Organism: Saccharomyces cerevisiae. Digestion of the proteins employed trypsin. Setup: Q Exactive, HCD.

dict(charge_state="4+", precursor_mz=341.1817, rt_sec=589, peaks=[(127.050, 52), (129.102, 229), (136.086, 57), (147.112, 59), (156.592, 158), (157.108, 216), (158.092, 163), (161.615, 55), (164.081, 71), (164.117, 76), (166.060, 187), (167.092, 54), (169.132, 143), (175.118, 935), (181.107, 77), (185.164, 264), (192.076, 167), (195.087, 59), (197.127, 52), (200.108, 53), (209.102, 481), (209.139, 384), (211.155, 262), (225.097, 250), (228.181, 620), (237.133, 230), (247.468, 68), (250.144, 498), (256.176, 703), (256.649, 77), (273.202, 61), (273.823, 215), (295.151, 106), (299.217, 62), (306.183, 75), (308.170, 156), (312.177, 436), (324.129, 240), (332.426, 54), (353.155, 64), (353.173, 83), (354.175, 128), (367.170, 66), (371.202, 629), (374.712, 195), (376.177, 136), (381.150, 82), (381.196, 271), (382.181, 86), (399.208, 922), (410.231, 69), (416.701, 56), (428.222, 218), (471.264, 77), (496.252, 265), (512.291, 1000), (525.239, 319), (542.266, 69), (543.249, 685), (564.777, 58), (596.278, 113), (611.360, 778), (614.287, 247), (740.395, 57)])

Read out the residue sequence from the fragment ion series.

With a charge of 4+, the precursor at m/z 341.1817 amounts to 1360.698 Da as a neutral molecule.

y ions: C-terminus first, starting mass water plus a proton (19.018):
y1 175.118: +156.100 = R
y2 312.177: +137.059 = H
y3 399.208: +87.031 = S
y4 512.291: +113.083 = L/I
y5 611.360: +99.069 = V
MH+ - last y ion: 750.34 = a gap, not read here

b-ion series, N-terminus onward, starting at 1.007 (a proton):
b2 256.176: +255.169 = possibly R + V (order not shown)
b3 371.202: +115.026 = a gap consistent with D
b4 428.222: +57.020 = G
b5 543.249: +115.027 = D
b6 614.287: +71.038 = A

From b 614.287, y 611.360 and the neutral mass: 137.07 = H

Sequence with mass gaps: [255.169 Da][115.026 Da]GDAHVLSHR. L stands for leucine or isoleucine, which have the same mass.

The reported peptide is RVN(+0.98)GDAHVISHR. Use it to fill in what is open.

RV weighs 255.170, for the gap of 255.169.
N(+0.98) weighs 115.027, for the gap of 115.026.
The peptide's calculated mass is 1360.696 Da.

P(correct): 98%
Ion assignments:
175.118,y1
312.177,y2
156.592,y2^2
399.208,y3
200.108,y3^2
512.291,y4
256.649,y4^2
611.360,y5
306.183,y5^2
374.712,y6^2
250.144,y6^3
410.231,y7^2
273.823,y7^3
496.252,y9^2
256.176,b2
371.202,b3
428.222,b4
543.249,b5
614.287,b6
376.177,b7^2
157.108,y1-H2O
158.092,y1-NH3
295.151,y2-NH3
381.196,y3-H2O
382.181,y3-NH3
354.175,b3-NH3
525.239,b5-H2O
596.278,b6-H2O
367.170,b7-H2O^2
416.701,b8-H2O^2
228.181,a2
181.107,internal AH-CO
209.102,internal AH
209.139,internal HV-CO
225.097,internal SH
237.133,internal HV
308.170,internal AHV
324.129,internal DAH
381.150,internal GDAH